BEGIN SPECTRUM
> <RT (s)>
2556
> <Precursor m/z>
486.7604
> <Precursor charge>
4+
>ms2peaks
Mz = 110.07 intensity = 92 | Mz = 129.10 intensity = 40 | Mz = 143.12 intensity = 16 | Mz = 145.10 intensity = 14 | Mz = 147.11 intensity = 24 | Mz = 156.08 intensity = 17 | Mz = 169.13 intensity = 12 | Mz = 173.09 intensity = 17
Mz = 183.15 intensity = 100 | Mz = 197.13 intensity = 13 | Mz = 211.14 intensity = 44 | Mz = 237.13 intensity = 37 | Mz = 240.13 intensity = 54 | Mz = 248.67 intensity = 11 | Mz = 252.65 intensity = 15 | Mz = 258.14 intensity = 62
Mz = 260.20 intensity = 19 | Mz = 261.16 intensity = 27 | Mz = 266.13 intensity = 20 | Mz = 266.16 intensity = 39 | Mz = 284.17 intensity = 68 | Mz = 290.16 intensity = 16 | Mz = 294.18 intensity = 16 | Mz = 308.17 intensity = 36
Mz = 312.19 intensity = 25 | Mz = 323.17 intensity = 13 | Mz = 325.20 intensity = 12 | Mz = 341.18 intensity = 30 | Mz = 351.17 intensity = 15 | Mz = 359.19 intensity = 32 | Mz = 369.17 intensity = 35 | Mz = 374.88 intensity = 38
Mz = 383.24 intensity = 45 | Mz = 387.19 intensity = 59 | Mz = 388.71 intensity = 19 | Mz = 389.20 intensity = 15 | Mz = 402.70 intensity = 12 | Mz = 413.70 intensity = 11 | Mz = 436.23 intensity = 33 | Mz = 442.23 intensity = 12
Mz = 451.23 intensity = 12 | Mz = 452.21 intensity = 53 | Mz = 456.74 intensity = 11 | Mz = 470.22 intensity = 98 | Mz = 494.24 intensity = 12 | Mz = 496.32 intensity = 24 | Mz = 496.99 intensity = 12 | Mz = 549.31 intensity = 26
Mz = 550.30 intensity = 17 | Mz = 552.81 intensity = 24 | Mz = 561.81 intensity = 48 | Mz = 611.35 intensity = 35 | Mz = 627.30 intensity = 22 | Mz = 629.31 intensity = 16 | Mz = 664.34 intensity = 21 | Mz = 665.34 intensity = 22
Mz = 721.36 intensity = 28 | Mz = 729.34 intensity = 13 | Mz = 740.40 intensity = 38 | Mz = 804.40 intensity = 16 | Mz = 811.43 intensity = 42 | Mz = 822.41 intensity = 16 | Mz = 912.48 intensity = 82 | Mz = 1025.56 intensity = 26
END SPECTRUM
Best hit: GLHQLDGTPLTAEDIVHK
Confidence in the match: 99%
Other possibilities: none found
PTMs: none
Matched intensity: 66%
Protein match: Secretogranin-3 (SCG3, Q8WXD2)
Residues: 137-154
Fragment assignments: 183.15 int(PL-CO), 110.07 H immonium, 912.48 y8, 284.17 y2, 387.19 int(LDGT), 561.81 y10++, 383.24 y3, 211.14 int(PL), 811.43 y7, 129.10 y1-H2O, 266.16 y2-H2O, 374.88 y10+++, 740.40 y6, 237.13 int(VH), 308.17 b3, 611.35 y5, 436.23 b4, 721.36 b7, 1025.56 y9, 549.31 b5, 312.19 int(TPL), 552.81 y10-H2O++, 147.11 y1, 496.32 y4, 627.30 int(PLTAED), 664.34 b6, 173.09 int(TA), 822.41 b8, 290.16 b3-H2O, 804.40 b8-H2O, 294.18 int(TPL-H2O), 143.12 a2, 145.10 int(TA-CO), 402.70 b8-H2O++, 494.24 int(HQLD), 451.23 b9-H2O++, 456.74 y8++, 248.67 y4++

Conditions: Species of origin: Homo sapiens. The experiment used HCD for fragmentation.